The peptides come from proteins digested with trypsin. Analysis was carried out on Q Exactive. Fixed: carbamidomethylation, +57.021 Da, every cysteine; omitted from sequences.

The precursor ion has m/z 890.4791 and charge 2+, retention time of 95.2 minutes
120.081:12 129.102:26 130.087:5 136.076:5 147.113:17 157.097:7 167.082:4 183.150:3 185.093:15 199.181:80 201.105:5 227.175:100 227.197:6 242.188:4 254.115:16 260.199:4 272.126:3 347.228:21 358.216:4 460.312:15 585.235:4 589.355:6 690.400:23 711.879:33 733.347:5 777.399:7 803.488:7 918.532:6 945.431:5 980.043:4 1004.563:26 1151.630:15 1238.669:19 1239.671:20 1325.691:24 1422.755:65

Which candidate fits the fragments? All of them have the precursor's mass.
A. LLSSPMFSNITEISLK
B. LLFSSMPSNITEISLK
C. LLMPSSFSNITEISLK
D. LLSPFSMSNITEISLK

C, namely LLMPSSFSNITEISLK.

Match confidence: firm
Ion assignments: 227.175 is b2, 199.181 is a2, 1422.755 is y13, 711.879 is y13^2, 129.102 is y1-18, 1004.563 is y9, 1325.691 is y12, 690.400 is y6, 347.228 is y3, 1239.671 is y11 isotope, 1238.669 is y11, 147.113 is y1, 254.115 is int(PSS-18), 185.093 is int(PS), 460.312 is y4, 1151.630 is y10, 120.081 is immonium F, 803.488 is y7, 777.399 is y14^2, 157.097 is int(PS-28), 589.355 is y5, 130.087 is y1-17, 242.188 is y2-18, 260.199 is y2, 167.082 is int(PS-18), 358.216 is b3, 272.126 is int(PSS)